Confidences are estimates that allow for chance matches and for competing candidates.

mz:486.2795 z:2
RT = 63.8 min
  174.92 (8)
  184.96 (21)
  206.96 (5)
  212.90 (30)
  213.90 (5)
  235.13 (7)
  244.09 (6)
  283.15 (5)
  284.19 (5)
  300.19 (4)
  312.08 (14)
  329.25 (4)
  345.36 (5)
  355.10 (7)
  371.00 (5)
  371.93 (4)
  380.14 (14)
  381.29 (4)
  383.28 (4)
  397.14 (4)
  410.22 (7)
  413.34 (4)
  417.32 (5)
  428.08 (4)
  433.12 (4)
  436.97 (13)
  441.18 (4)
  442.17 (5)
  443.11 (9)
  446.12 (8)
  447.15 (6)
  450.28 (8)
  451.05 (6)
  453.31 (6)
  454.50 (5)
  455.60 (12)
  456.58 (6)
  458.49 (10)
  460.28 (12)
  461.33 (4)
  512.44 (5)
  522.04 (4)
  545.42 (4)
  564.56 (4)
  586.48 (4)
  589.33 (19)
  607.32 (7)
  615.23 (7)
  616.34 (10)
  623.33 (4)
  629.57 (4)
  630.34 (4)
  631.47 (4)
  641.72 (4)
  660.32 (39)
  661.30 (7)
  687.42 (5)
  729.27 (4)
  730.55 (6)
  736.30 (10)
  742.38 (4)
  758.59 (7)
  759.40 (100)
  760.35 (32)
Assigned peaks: 460.28: y4 | 589.33: y5 | 660.32: y6 | 759.40: y7 | 380.14: y7^2+ | 436.97: y8^2+ | 312.08: b3 | 383.28: b4 | 512.44: b5 | 443.11: y4-NH3 | 742.38: y7-NH3 | 284.19: a3 | 461.33: y4 iso1 | 661.30: y6 iso1 | 760.35: y7 iso1
Candidate: VIVAEDIGR [0.99]
Mods: none
Molecular formula: C42H74N12O14
Calculated monoisotopic mass: 970.5447 Da
Error: -0.3 ppm
Explained intensity: 47%
Cleavages seen: 5 of 8

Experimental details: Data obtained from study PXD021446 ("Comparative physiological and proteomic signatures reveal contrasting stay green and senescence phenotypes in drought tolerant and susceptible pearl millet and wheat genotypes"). Organisms in this study: Triticum aestivum and [Pennisetum] glaucum subsp. monodii. Enzyme: trypsin. How were the spectra acquired? On LTQ Orbitrap Elite, using CID. Expect fragment mass errors of up to 0.5 m/z.